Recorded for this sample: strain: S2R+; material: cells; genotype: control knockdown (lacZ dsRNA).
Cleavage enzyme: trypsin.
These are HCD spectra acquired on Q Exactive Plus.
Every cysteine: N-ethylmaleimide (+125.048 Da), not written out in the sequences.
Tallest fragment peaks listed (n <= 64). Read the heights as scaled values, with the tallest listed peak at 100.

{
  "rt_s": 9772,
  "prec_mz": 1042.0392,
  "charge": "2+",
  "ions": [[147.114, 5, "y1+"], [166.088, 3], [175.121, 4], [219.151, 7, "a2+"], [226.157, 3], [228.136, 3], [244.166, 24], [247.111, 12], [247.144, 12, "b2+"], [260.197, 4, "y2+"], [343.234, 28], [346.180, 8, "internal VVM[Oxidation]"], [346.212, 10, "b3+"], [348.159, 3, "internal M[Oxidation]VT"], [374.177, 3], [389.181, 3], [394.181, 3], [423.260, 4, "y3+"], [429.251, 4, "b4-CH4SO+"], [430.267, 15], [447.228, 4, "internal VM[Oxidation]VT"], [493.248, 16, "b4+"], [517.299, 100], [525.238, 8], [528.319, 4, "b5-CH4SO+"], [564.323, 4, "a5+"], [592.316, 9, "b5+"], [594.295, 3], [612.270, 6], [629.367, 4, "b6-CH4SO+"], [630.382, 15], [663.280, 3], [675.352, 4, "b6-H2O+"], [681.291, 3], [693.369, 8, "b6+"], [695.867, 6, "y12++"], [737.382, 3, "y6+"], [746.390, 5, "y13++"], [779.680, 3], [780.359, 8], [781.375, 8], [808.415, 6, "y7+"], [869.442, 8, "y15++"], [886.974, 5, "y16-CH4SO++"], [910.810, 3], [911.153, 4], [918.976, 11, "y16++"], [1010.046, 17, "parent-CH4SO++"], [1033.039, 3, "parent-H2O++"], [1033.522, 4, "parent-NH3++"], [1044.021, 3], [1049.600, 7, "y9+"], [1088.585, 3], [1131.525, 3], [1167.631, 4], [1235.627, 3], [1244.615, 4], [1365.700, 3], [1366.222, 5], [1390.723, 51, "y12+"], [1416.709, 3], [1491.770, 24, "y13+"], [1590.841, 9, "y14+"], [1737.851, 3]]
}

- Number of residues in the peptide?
  The peptide has 18 residues.

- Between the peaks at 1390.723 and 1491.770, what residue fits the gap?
  The residue mass of threonine (T) is 101.048, which matches the gap of 101.047.

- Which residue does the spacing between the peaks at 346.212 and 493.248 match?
  Peak-to-peak difference 147.036; matches methionine (M) with oxidation, residue mass 147.035.

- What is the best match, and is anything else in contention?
  1. FVVM[Oxidation]VTPEDLKANAEYIK (0.99)

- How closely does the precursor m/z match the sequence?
  Calculation gives m/z 1042.0426, hence an error of -3.3 ppm.

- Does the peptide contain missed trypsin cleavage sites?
  Number missed: 1, directly after K11.

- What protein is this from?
  Acetyl-CoA carboxylase, isoform A (Acc, A1Z784), residues 295 to 312 (not unique: other genes encoding it, 1).